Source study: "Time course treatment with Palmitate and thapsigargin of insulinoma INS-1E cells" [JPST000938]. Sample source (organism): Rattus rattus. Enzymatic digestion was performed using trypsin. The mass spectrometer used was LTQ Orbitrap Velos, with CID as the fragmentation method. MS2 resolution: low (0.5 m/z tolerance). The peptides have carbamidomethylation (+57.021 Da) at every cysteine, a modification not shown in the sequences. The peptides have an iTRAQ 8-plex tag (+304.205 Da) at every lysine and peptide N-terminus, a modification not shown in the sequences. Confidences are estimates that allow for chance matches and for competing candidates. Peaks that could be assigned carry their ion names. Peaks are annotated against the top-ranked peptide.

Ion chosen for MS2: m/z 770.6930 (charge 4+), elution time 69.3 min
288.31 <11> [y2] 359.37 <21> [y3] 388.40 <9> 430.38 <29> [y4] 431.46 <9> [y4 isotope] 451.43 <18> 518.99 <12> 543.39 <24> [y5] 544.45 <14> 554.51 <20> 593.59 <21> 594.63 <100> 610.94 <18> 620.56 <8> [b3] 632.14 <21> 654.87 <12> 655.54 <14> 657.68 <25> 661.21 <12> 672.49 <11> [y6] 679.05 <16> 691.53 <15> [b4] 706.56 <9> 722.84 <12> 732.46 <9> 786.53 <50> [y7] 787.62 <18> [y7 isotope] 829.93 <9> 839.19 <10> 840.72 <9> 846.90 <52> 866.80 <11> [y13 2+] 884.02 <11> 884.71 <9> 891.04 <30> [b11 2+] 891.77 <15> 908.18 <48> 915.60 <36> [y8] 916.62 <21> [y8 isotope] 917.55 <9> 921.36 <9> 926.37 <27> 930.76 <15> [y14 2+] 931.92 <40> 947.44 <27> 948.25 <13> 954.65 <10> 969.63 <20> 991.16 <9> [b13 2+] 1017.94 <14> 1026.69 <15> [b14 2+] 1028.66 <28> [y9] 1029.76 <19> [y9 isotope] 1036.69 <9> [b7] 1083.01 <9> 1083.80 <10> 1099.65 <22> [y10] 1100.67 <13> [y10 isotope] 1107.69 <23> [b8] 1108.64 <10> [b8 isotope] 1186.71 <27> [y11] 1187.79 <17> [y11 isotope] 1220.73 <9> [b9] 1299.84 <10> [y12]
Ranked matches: {"TTLASEEALQKISALENELAALR": "very high"}
Modifications: only the fixed ones; Formula: C120[13C]14H231N35[15N]2O44; Precursor error: +1.4 ppm; Explained intensity: 43%; Bonds covered: 17 of 22; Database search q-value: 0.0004; Measured neutral mass: 3078.743 Da; Residues the ladder does not order: T1-L3, S5-E7, L22-R23